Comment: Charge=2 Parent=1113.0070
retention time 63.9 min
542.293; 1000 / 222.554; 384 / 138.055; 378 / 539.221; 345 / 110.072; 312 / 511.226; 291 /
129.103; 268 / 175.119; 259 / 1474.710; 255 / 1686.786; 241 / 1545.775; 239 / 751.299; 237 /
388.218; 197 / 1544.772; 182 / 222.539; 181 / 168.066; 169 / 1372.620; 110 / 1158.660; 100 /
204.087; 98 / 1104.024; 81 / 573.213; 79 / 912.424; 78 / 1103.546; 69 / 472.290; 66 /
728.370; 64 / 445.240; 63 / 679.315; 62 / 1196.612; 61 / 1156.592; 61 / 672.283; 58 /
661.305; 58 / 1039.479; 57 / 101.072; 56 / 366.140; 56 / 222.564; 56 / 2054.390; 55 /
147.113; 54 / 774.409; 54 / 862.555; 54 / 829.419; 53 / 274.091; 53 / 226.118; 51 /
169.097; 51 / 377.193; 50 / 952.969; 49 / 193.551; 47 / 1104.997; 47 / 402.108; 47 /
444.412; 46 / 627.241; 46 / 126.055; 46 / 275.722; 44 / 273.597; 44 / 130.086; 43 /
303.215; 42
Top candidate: DASQHPDPAWYQTWPGPGSK
Assignment confidence: 90%
Mods: none
Formula: C101H137N27O31
Matched intensity: 50%
Bond coverage: 9 of 19
Protein match: Vinexin (SORBS3, O60504)
Position in protein: 68-87
Protein's organism: Homo sapiens
Matched peaks:
147.113 y1 +K
388.218 y4 +PGS
445.240 y5 +G
542.293 y6 +P
728.370 y7 +W
829.419 y8 +T
1474.710 y13
1686.786 y15 +PD
912.424 y16++ +H
539.221 b5
751.299 b7 +PD
129.103 y1-H2O
130.086 y1-NH3
511.226 a5
169.097 int(PA)
101.072 immonium Q
110.072 immonium H

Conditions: Sample species: Homo sapiens. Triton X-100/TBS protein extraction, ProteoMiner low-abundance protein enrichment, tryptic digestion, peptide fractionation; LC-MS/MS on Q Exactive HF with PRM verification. Digestion protease: trypsin. The spectra were recorded with HCD fragmentation.